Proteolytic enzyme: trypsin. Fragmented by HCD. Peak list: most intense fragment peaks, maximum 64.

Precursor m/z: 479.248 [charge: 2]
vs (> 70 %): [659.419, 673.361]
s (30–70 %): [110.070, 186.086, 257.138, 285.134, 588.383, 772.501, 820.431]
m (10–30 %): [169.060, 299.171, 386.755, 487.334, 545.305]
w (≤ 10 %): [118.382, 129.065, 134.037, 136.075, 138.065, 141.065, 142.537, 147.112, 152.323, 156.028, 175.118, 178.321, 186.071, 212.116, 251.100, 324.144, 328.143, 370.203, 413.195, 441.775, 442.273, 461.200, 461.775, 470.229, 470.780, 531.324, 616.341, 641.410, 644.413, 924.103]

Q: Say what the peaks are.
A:
- 175.118: y1 +R
- 545.305: y5
- 616.341: y6 +A
- 673.361: y7 +G
- 820.431: y8 +F
- 285.134: b2 +HF
- 413.195: b4 +GA
- 324.144: b3-H2O
- 257.138: a2
- 129.065: internal GA
- 110.070: immonium H

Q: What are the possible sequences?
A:
  HFGAPSSVR (0.99)

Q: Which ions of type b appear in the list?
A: b2 and b4.

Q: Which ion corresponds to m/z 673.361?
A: What appears at m/z 673.361 is y7, namely the last 7 residues (GAPSSVR), charge 1+.

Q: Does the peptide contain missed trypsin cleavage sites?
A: No missed sites.

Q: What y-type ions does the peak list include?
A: y1, y5, y6, y7 and y8.